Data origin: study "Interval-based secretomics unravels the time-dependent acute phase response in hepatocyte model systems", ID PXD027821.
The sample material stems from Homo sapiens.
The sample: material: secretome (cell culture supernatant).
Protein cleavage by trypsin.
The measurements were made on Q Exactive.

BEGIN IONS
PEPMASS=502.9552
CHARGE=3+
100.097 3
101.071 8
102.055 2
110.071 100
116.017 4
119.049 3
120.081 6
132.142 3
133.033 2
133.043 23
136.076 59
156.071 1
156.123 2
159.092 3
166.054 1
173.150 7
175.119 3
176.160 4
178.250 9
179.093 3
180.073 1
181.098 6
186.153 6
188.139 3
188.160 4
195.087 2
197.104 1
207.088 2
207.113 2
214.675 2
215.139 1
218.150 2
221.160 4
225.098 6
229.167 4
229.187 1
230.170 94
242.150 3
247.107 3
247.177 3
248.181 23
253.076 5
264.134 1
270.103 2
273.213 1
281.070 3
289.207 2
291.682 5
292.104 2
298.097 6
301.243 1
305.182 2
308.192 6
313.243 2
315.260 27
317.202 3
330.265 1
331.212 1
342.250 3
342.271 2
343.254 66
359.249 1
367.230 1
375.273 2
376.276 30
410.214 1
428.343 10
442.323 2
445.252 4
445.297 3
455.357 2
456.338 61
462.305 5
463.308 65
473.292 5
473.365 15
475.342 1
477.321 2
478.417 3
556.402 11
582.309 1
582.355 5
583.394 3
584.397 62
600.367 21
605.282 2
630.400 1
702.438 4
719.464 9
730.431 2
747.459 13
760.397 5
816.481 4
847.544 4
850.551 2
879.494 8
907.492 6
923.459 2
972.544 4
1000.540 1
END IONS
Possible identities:
- (tmt)-LIQYC(cam)HSK(tmt) (confident)
Chemical formula: C62[13C]8H113N15[15N]2O17S; Error: +0.5 ppm; Explained intensity: 76%; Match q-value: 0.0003; Neutral mass: 1505.844 Da; Order not shown by the fragments: none
Fragment ions: 376.276 is y1 | 463.308 is y2 | 600.367 is y3 | 760.397 is y4 | 923.459 is y5 | 343.254 is b1 | 456.338 is b2 | 584.397 is b3 | 747.459 is b4 | 907.492 is b5 | 359.249 is y1-NH3 | 445.297 is y2-H2O | 582.355 is y3-H2O | 291.682 is y3-H2O^2 | 730.431 is b4-NH3 | 315.260 is a1 | 428.343 is a2 | 556.402 is a3 | 719.464 is a4 | 879.494 is a5 | 197.104 is int. HS-CO | 207.088 is int. HS-H2O | 225.098 is int. HS | 242.150 is int. IQ | 270.103 is int. C(cam)H-CO | 298.097 is int. C(cam)H | 101.071 is Q immonium | 110.071 is H immonium | 133.043 is C(cam) immonium | 136.076 is Y immonium | 230.170 is tag ion